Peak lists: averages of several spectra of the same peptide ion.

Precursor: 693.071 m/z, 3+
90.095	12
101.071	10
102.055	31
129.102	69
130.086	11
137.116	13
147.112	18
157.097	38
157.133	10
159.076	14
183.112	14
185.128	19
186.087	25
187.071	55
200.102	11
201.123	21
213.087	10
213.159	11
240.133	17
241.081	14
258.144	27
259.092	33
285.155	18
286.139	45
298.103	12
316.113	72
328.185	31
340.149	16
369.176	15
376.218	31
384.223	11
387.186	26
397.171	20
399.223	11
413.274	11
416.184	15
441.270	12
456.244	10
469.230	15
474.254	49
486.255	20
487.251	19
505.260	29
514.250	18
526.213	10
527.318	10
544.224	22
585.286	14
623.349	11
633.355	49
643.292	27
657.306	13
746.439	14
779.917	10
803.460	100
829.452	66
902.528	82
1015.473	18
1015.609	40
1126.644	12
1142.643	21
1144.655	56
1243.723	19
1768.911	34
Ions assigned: 147.112: y(1) +K | 376.218: y(3) +TQ | 505.260: y(4) +E | 633.355: y(5) +K | 746.439: y(6) +I | 803.460: y(7) +G | 902.528: y(8) +V | 1015.609: y(9) +I | 1144.655: y(10) +E | 1243.723: y(11) +V | 779.917: y(14) 2+ +GEE | 829.452: y(15) 2+ +V | 129.102: y(1)-H2O | 130.086: y(1)-NH3 | 258.144: y(2)-NH3 | 487.251: y(4)-H2O | 1126.644: y(10)-H2O | 286.139: internal VGE | 298.103: internal GEE-H2O | 316.113: internal GEE | 399.223: internal EIVG | 441.270: internal VEIV | 101.071: imm. Q | 102.055: imm. E
Candidate: GIIK(+8)VGEEVEIVGIKETQK
P(correct): 99%
Modified residues: a heavy SILAC label on K4
Residues whose order the peaks leave open: G1-K4, G6-E8, T17-Q18

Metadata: The sample comes from Escherichia coli. The fragmentation method was HCD.